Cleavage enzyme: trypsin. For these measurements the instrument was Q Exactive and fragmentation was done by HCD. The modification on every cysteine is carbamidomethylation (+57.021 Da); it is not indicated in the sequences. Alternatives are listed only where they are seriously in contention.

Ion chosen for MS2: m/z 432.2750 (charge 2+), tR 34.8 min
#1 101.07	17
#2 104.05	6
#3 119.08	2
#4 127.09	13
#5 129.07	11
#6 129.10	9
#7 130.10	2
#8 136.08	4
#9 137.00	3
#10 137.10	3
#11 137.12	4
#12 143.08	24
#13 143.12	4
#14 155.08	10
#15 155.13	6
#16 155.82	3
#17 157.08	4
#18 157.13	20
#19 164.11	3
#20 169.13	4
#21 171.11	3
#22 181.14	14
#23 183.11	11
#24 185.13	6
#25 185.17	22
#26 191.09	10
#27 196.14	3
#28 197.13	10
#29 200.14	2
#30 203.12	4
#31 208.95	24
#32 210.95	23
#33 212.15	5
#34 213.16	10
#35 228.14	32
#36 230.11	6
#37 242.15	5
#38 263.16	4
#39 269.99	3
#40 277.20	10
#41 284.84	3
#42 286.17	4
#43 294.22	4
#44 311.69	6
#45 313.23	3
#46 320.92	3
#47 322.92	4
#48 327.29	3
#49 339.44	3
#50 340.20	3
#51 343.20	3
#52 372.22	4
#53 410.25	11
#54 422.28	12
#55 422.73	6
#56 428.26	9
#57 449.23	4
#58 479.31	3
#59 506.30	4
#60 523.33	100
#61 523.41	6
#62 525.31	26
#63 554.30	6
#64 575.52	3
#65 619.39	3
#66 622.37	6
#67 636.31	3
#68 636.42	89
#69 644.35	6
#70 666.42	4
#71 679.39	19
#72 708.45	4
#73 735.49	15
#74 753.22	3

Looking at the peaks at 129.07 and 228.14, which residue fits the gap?
For a gap of 99.07, the match is valine (V), with residue mass 99.07.

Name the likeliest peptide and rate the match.
GAVITQIR[Label:13C(6)]
Match confidence: confident

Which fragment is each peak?
523.33 is y4+, 636.42 is y5+, 228.14 is b3+, 185.17 is int VI-CO, 101.07 is a2+, 735.49 is y6+, 181.14 is y1+, 422.28 is y3+, 129.07 is b2+, 213.16 is int VI, 277.20 is y2-NH3+, 230.11 is int TQ, 242.15 is int QI, 294.22 is y2+, 506.30 is y4-NH3+, 143.12 is int AV-CO, 619.39 is y5-NH3+, 343.20 is int ITQ, 171.11 is int AV, 164.11 is y1-NH3+, 200.14 is a3+